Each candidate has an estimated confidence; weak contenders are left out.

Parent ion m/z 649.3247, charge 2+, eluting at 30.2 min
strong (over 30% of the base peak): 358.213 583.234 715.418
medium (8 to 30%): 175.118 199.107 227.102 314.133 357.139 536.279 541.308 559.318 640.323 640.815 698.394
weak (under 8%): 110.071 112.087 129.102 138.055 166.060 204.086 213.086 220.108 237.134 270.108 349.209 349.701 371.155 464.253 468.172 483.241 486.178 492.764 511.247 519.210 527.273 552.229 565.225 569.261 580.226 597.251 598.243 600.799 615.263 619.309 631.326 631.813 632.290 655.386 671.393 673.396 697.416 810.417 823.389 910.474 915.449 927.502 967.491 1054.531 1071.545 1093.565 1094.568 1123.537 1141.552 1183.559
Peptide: PESGPDPSTVRR (fairly high, 90%)
PTMs: none | Formula: C53H88N18O20 | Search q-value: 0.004 | Measured neutral mass: 1296.635 Da | Cleavage: one end was not made by the enzyme
Fragment ions: 112.087 is immonium R-17, 175.118 is y1, 199.107 is a2, 213.086 is internal-PD, 227.102 is b2, 270.108 is internal-GPD, 314.133 is b3, 349.209 is y6-18^2+, 349.701 is y6-17^2+, 357.139 is internal-SGPD, 358.213 is y6^2+, 371.155 is b4, 464.253 is y8^2+, 492.764 is y9^2+, 527.273 is y10-18^2+, 536.279 is y10^2+, 541.308 is internal-PSTVR, 565.225 is b6-18, 583.234 is b6, 600.799 is y11^2+, 640.323 is precursor-18^2+, 640.815 is precursor-17^2+, 698.394 is y6-17, 715.418 is y6, 910.474 is y8-17, 927.502 is y8, 967.491 is y9-17, 1054.531 is y10-17, 1071.545 is y10, 1123.537 is b11, 1183.559 is y11-17

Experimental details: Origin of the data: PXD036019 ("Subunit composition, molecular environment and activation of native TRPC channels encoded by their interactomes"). Organisms in this study: Mus musculus and Rattus norvegicus. The study characterises the subunit composition and interactomes of native TRPC channel complexes in rodent brain by affinity purification of solubilised plasma membrane fractions with TRPC isoform-specific antibodies, followed by LC-MS/MS. Purifications from rat and mouse brain use different detergents, and purifications from TRPC knockout mouse brains serve as specificity controls. Experimental condition: material: brain plasma membrane-enriched fraction; genotype: TRPC1 knockout; treatment: affinity purification with anti-TRPC1 antibodies (1A+1B); extract: solubilised in ComplexioLyte CL-91. Digestion of the proteins employed trypsin.